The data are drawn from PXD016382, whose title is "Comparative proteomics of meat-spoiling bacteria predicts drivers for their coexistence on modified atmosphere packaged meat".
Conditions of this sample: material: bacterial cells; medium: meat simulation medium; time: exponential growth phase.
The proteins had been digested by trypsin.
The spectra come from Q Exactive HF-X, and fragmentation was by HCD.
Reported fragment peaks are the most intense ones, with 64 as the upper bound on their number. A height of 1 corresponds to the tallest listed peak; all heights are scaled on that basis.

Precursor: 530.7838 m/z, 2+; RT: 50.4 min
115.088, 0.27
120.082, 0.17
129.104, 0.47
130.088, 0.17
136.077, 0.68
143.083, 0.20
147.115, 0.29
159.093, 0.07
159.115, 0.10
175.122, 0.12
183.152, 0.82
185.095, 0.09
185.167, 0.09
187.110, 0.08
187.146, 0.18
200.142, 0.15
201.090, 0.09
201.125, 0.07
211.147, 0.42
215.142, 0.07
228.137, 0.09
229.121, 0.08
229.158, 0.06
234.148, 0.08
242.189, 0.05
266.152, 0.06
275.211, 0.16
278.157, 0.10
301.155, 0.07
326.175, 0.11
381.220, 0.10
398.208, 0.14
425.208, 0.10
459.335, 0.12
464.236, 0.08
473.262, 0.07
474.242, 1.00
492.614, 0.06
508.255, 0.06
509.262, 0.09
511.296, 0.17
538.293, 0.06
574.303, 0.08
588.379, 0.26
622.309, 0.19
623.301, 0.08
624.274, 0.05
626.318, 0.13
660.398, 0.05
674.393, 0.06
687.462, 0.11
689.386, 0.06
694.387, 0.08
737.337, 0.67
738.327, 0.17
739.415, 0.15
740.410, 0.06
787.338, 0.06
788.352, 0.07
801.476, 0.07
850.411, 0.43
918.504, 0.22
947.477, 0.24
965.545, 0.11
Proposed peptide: LPIDGTWMK [very high]
Modifications: none
Molecular formula: C49H77N11O13S
Intensity explained: 44%
From protein: Nitroreductase family protein (KII88_08995, A0AB35G242)
Protein positions: 177-185
Protein's organism: Leuconostoc gelidum
Peak annotations: y1-H2O (129.10) | y1-NH3 (130.09) | y1 (147.12) | imm W (159.09) | a2 (183.15) | internal-ID-CO (201.13) | b2 (211.15) | internal-ID (229.12) | y2 (278.16) | internal-PID (326.18) | y3 (464.24) | y8++ (474.24) | y5 (622.31) | y6 (737.34) | y8 (947.48)